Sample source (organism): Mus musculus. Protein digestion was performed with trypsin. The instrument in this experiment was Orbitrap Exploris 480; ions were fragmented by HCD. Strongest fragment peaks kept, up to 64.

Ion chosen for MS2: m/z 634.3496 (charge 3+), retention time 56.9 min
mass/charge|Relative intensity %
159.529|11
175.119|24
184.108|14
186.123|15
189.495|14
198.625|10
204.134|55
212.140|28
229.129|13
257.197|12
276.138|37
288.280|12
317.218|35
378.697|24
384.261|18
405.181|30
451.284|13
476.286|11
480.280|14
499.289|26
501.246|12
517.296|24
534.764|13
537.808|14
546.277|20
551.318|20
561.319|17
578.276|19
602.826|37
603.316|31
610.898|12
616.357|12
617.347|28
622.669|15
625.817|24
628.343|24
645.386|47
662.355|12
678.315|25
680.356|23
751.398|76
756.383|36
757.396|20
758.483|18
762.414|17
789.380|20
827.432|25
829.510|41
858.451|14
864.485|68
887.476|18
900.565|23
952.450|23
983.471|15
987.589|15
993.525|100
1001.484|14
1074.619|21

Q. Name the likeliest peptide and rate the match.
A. KGVVDEQASSAALKEQLK
P(correct): 0.99

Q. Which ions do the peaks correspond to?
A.
y5: 645.386
y7: 829.510
b7: 756.383
b5: 499.289
b8: 827.432
precursor-H2O³⁺: 628.343
y4: 517.296
b7²⁺: 378.697
y8: 900.565
y10: 1074.619
b15²⁺: 757.396
y6: 758.483
b4: 384.261
y9: 987.589
b10-H2O: 983.471
b2: 186.123
y16²⁺: 858.451
y10²⁺: 537.808
b10: 1001.484
b10²⁺: 501.246
a3: 257.197
Probably co-isolated: M(ox)KEIAEAYLGK [z=2] - y2 204.134, b2 276.138, y3 317.218, b3 405.181, y4 480.280, y5 551.318, y6 680.356, y7 751.398, b7 789.380, y8 864.485, y9 993.525